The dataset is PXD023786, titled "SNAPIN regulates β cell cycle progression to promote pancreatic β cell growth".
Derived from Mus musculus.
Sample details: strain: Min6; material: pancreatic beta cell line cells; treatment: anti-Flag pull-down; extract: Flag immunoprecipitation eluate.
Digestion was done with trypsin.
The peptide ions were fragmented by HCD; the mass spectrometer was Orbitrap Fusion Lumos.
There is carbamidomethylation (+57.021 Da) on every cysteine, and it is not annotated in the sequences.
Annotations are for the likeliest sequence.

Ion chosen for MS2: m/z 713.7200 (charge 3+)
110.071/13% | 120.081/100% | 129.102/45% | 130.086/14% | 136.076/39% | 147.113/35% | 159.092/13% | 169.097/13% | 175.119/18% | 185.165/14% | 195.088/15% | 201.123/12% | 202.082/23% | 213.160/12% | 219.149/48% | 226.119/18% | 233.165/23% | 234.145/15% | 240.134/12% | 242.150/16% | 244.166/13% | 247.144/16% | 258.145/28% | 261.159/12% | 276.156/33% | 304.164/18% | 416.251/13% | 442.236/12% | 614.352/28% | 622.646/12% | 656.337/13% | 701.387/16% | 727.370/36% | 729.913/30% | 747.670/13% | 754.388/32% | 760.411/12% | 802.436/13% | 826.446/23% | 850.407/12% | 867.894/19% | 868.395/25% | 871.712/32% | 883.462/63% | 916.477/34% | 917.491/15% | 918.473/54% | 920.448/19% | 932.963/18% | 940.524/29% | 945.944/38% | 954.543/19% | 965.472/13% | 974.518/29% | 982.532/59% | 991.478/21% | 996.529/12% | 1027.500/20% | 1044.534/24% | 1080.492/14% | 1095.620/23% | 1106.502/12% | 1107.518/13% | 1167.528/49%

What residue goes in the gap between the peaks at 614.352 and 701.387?
The two peaks differ by 87.035; this matches serine (S), residue mass 87.032.

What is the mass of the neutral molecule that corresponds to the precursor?
Multiplying (m/z − 1.00728) by 3 gives a neutral mass of 2138.138 Da.

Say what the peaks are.
y1 = 147.113, y2 = 276.156, y6 = 614.352, y7 = 701.387, y8 = 802.436, y9 = 916.477, y10 = 1044.534, b5 = 656.337, b6 = 727.370, b7 = 826.446, b8 = 883.462, b8^2 = 442.236, b9 = 982.532, b10 = 1095.620, y1-H2O = 129.102, y1-NH3 = 130.086, y2-H2O = 258.145, y10-NH3 = 1027.500, a9 = 954.543, internal-LGA = 242.150

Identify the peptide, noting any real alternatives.
- RLEEQAVGVIQNTSPLGAEK (99%)

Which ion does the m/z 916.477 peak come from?
The identity of the m/z 916.477 peak is y9: the last 9 residues (NTSPLGAEK), charge 1+.

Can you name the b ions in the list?
b5, b6, b7, b8, b9 and b10.

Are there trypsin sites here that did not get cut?
1, C-terminal to R1.